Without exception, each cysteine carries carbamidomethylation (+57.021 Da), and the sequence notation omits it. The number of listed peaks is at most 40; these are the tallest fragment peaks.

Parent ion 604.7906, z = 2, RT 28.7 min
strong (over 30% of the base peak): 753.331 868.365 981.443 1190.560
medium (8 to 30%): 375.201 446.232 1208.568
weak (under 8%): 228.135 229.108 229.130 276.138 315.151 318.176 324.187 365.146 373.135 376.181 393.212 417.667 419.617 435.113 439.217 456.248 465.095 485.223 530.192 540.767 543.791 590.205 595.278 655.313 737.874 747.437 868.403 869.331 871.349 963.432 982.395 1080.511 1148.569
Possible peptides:
1) QVLDFCAGGGGK, probability 99%
Modified residues: only the fixed ones
Molecular formula: C51H81N15O17S
Precursor error: +0.9 ppm
Matched intensity: 54%
From protein: tRNA/rRNA methyltransferase (CCNA_01691, A0A0H3C8K3)
Location: 234-245
Order taken from the database: F5-C6, G9-K12
Fragment annotation: 228.135: b2, 318.176: y4, 324.187: b3-NH3, 375.201: y5, 439.217: b4-NH3, 446.232: y6, 456.248: b4, 540.767: y11^2, 753.331: y8, 868.365: y9, 963.432: y10-H2O, 981.443: y10, 1080.511: y11, 1208.568: p

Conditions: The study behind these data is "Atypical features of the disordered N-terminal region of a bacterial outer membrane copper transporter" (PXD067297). Species: Caulobacter vibrioides NA1000. Sample details: strain: NA1000; medium: PYE. Cleaved with trypsin. Instrument for these spectra: timsTOF Pro.